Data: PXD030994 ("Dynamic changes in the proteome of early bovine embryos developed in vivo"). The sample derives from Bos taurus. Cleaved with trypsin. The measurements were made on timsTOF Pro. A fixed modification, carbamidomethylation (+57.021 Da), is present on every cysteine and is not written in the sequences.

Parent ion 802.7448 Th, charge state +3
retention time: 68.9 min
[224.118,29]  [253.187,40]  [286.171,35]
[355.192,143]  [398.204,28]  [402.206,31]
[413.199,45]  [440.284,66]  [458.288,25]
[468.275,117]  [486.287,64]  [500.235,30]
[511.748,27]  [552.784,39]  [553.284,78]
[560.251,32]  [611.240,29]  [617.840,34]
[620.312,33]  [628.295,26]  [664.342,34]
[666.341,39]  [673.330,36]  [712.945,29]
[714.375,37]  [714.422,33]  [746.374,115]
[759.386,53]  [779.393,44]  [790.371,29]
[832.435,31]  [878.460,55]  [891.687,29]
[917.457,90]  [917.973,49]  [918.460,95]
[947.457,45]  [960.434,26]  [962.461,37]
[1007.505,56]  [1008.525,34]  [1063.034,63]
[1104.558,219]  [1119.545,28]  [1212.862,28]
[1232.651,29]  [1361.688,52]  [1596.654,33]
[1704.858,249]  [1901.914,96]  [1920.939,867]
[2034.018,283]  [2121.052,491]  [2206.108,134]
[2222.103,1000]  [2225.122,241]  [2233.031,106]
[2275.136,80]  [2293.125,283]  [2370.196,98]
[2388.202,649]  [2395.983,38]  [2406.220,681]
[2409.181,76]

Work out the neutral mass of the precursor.
Neutral mass: 2405.213 Da; formula: (m/z − 1.00728) × 3.

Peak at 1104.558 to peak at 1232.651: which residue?
Here the gap is 128.093, a match for lysine (K) with its residue mass of 128.095.

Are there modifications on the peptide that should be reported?
Modifications to report: none.

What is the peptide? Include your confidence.
LATSISETLEEKPEVNYDIVR (confidence 99%)

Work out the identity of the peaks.
b3 = 286.171, b4-18 = 355.192, b5-18 = 468.275, b5 = 486.287, y9^2 = 552.784, y6 = 779.393, y7 = 878.460, y15^2 = 917.457, y8 = 1007.505, y9 = 1104.558, y10 = 1232.651, y11 = 1361.688, y14 = 1704.858, y16 = 1920.939, y17 = 2034.018, y18 = 2121.052, y19 = 2222.103, y20-18 = 2275.136, y20 = 2293.125, precursor = 2406.220

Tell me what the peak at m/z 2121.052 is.
The ion y18 gives the peak at m/z 2121.052; it corresponds to the last 18 residues (SISETLEEKPEVNYDIVR), charge 1+.

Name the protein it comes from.
Ubiquitin-like modifier-activating enzyme 6 (UBA6, A4FV03), residues 357 to 377.

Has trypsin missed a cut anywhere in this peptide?
None were missed.

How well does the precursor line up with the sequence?
By calculation the m/z is 802.7515, which means an error of -8.3 ppm.